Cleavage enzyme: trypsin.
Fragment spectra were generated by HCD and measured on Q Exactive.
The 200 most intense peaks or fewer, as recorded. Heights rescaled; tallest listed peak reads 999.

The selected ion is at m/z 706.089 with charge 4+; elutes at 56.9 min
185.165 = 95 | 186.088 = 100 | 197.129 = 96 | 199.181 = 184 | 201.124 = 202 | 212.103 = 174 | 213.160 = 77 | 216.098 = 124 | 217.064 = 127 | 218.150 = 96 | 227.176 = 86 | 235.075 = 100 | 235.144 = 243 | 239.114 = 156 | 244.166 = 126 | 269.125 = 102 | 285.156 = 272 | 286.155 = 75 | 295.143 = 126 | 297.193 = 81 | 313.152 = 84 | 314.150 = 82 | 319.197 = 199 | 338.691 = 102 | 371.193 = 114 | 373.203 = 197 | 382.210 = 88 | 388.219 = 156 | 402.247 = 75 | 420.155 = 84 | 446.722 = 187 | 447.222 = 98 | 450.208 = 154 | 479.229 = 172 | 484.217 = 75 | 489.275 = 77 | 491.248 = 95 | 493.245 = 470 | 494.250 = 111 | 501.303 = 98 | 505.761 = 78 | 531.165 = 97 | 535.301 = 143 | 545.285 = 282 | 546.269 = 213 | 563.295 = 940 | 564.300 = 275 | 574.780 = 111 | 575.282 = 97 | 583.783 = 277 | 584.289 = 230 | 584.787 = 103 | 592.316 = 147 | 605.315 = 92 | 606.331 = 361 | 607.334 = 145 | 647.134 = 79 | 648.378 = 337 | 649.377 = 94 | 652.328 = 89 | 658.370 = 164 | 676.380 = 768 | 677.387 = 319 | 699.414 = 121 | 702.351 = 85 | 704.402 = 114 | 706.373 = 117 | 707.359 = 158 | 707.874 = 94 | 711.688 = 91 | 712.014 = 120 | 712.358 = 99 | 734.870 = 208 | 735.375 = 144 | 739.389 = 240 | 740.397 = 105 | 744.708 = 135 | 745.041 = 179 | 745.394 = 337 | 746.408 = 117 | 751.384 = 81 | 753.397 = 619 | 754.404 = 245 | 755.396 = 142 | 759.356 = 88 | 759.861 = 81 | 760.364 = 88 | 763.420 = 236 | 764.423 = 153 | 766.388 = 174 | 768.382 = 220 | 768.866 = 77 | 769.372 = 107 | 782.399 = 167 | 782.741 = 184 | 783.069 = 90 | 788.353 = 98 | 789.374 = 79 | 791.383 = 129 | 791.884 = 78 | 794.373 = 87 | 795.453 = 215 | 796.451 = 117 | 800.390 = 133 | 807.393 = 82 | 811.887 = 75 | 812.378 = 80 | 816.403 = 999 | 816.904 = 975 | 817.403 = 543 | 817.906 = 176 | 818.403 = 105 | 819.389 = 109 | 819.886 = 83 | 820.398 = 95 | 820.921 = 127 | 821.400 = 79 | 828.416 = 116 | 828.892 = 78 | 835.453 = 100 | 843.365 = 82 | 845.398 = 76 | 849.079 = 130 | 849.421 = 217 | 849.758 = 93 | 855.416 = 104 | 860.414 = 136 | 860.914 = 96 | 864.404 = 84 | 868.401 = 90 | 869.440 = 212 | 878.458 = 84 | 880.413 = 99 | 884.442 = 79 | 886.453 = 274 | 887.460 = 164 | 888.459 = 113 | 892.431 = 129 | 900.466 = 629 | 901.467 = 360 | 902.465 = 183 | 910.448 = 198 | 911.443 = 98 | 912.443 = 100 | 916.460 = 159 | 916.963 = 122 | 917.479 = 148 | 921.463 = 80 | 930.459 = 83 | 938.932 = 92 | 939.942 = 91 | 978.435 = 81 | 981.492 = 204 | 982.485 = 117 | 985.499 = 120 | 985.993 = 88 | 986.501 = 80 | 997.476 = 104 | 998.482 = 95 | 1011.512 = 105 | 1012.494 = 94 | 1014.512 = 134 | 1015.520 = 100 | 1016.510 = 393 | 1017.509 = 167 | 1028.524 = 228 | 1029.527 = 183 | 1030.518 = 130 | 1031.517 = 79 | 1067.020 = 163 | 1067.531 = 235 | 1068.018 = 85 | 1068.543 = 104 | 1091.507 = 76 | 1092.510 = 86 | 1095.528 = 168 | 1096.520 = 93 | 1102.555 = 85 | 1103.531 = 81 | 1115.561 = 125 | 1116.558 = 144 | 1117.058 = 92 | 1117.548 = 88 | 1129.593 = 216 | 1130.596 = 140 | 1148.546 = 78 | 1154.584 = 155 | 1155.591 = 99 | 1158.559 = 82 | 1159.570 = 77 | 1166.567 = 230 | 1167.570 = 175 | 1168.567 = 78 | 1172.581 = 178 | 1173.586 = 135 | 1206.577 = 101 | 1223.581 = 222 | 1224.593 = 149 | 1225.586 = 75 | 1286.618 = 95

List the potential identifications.
HTGPGILSM[Oxidation]ANAGPNTNGSQFFIC[Propionamide]TAK, probability 90%

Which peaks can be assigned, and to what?
218.15 y2 +AK
319.20 y3 +T
493.25 y4 +C[Propionamide]
606.33 y5 +I
753.40 y6 +F
900.47 y7 +F
1028.52 y8 +Q
1115.56 y9 +S
1172.58 y10 +G
1286.62 y11 +N
239.11 b2 +HT
450.21 b5 +GPG
563.30 b6 +I
676.38 b7 +L
338.69 b7^2
763.42 b8 +S
382.21 b8^2
910.45 b9 +M[Oxidation]
981.49 b10 +A
491.25 b10^2
1095.53 b11 +N
1166.57 b12 +A
583.78 b12^2
1223.58 b13 +G
201.12 y2-17
1011.51 y8-17
505.76 y8-18^2
1154.58 y10-18
791.38 y14-17^2
819.39 y15-18^2
855.42 y16-17^2
545.29 b6-18
658.37 b7-18
745.39 b8-18
373.20 b8-18^2
892.43 b9-18
446.72 b9-18^2
1148.55 b12-18
574.78 b12-18^2
1206.58 b13-17
759.36 b16-18^2
845.40 b18-17^2
535.30 a6
1067.53 a11
186.09 int(AN)
199.18 int(IL-28)
212.10 int(PN)
216.10 int(NT)
217.06 int(SM[Oxidation]-18)
227.18 int(IL)
235.08 int(SM[Oxidation])
269.13 int(GPN)
295.14 int(FF)
313.15 int(PNT)
420.16 int(SM[Oxidation]AN)
484.22 int(PNTNG)
447.22 b9-18^2 iso1
494.25 y4 iso1
564.30 b6 iso1
575.28 b12-18^2 iso1
584.29 b12^2 iso1
584.79 b12^2 iso2
607.33 y5 iso1
677.39 b7 iso1
754.40 y6 iso1
759.86 b16-18^2 iso1
760.36 b16-18^2 iso2
764.42 b8 iso1
791.88 y14-17^2 iso1
819.89 y15-18^2 iso1
901.47 y7 iso1
902.47 y7 iso2
1029.53 y8 iso1
1068.54 a11 iso1
1116.56 y9 iso1
1155.59 y10-18 iso1
1167.57 b12 iso1
1168.57 b12 iso2
1173.59 y10 iso1
1224.59 b13 iso1
1225.59 b13 iso2

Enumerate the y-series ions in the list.
y2, y3, y4, y5, y6, y7, y8, y9, y10 and y11.

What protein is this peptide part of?
Peptidyl-prolyl cis-trans isomerase A (PPIA, P62937), residues 92 to 118.